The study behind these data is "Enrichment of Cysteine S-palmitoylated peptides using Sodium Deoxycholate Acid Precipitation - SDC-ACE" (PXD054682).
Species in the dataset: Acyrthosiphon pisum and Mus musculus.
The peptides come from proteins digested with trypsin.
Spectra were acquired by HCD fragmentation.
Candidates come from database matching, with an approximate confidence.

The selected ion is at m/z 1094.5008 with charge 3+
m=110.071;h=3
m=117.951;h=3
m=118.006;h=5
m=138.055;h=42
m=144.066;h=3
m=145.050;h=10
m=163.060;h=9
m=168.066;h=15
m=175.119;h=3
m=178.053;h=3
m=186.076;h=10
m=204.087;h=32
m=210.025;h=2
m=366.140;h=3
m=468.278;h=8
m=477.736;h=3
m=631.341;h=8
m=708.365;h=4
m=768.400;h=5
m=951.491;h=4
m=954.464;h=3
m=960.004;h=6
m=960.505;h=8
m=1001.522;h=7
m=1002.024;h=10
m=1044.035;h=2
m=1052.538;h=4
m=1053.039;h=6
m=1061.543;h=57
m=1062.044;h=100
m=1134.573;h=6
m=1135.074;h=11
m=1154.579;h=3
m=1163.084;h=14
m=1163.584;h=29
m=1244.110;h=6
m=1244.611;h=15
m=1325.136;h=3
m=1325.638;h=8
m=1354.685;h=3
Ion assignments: 1062.04 -> Y1^2+ isotope, 1061.54 -> Y1^2+, 138.06 -> ox HexNAc fragment, 204.09 -> ox HexNAc, 1163.58 -> Y2^2+ isotope, 1244.61 -> Y3^2+ isotope, 168.07 -> ox HexNAc-2H2O, 1163.08 -> Y2^2+, 186.08 -> ox HexNAc-H2O, 468.28 -> b(1), 960.51 -> Y0^2+ isotope, 631.34 -> b(2), 1244.11 -> Y3^2+, 1134.57 -> y(10)-NH3, 960.00 -> Y0^2+, 768.40 -> b(3), 477.74 -> b(5)^2+, 175.12 -> y(1), 144.07 -> ox HexNAc fragment, 954.46 -> b(5), 1154.58 -> b(7), 366.14 -> ox HexHexNAc, 1325.14 -> Y4^2+, 110.07 -> immonium H
Top hit: [TMTpro]-YYHGELSYLN[Glycan:HexNAc2Hex5Fuc1]VTR
Estimated probability: 90%
Elemental formula: C134[13C]7H218N22[15N]2O64
Calculated mass: 3280.4717 Da
Mass error: +2.7 ppm
Cleavages seen: 6 of 12
Neutral mass: 3280.481 Da
Residues the ladder does not order: G4-E5, L6-S7, Y8-T12